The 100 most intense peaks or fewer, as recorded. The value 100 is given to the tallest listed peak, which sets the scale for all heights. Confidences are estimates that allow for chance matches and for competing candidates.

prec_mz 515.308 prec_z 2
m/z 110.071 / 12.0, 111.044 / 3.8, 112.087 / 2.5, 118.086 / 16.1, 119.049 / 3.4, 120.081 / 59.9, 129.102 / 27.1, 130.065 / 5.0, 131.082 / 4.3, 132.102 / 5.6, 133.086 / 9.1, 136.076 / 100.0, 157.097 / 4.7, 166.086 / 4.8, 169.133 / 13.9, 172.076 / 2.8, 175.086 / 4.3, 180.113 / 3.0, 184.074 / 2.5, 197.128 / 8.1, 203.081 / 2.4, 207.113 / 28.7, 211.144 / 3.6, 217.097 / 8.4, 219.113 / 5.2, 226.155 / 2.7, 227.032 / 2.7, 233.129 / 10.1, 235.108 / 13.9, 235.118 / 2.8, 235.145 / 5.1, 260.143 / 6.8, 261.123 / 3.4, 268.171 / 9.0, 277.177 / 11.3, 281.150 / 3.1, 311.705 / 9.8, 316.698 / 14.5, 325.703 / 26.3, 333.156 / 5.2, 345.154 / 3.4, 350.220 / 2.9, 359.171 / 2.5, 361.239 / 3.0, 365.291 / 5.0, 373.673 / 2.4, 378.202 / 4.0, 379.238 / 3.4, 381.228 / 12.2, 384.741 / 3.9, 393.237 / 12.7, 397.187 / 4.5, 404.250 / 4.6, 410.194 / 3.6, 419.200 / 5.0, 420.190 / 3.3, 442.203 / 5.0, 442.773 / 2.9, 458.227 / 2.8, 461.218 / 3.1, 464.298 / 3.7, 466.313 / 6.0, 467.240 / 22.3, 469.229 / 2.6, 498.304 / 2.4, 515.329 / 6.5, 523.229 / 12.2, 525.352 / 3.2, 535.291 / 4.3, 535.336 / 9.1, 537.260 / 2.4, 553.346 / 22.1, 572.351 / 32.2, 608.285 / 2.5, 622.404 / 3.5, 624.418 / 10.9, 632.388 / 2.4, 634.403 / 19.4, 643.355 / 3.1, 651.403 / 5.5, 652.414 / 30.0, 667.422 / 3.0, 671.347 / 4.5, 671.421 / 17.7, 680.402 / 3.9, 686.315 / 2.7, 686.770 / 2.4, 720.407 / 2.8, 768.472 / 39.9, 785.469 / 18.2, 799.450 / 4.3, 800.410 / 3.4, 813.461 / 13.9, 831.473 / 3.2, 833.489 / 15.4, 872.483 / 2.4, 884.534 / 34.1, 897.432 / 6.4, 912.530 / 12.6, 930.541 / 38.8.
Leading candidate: VPLRVSPYV 0.95
Mods: none; Elemental formula: C49H80N12O12; Calculated mass: 1028.6019 Da; Intensity explained: 34%; Bond coverage: 7 of 8; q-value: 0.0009; From protein: Interferon-induced 35 kDa protein (IFI35, P80217); Protein positions: 207-215; Precursor neutral mass: 1028.601 Da; Residues whose order the peaks leave open: V5-S6
Marked peaks:
| m/z | ion |
|---|---|
| 112.087 | Imm-R-NH3 |
| 118.086 | y(1) |
| 136.076 | Imm-Y |
| 169.133 | a(2) |
| 197.128 | b(2) |
| 281.150 | y(2) |
| 378.202 | y(3) |
| 466.313 | b(4) |
| 553.346 | PLRVS internal |
| 624.418 | a(6) |
| 634.403 | b(6)-H2O |
| 652.414 | b(6) |
| 720.407 | y(6) |
| 833.489 | y(7) |
| 884.534 | a(8) |
| 912.530 | b(8) |
| 930.541 | y(8) |

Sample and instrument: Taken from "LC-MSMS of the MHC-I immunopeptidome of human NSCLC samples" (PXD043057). Origin (species): Homo sapiens. The sample: material: lung tumor tissue; clinical group: non-small cell lung carcinoma; extract: MHC class I immunoprecipitation (W6/32), eluted peptides. Was there a digestion step? No, the peptides were measured without protease treatment. What were the spectra measured on? orbitrap.